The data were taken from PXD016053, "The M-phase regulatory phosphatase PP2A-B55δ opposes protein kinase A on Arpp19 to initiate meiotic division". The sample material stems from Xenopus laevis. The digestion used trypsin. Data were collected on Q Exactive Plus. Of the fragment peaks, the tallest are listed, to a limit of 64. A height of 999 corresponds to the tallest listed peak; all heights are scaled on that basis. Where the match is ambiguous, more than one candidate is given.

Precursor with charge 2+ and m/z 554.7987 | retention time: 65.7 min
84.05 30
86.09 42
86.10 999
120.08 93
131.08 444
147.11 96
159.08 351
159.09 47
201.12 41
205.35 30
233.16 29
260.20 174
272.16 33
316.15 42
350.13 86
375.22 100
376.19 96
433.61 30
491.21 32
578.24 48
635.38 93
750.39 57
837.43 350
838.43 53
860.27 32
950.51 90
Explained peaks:
147.11: y1
260.20: y2
375.22: y3
635.38: y5
750.39: y6
837.43: y7
950.51: y8
159.08: b2
272.16: b3
131.08: a2
201.12: internal-LS
316.15: internal-LSD
350.13: internal-SDF
376.19: internal-DFL
491.21: internal-DFLD
86.10: imm. L/I
120.08: imm. F
First choice: SALSDFLDLK - 0.99
Modified residues: none
Backbone bonds with an ion: 7 of 9
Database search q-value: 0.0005
Precursor neutral mass: 1107.583 Da
Residues whose order the peaks leave open: S1-A2, F6-L7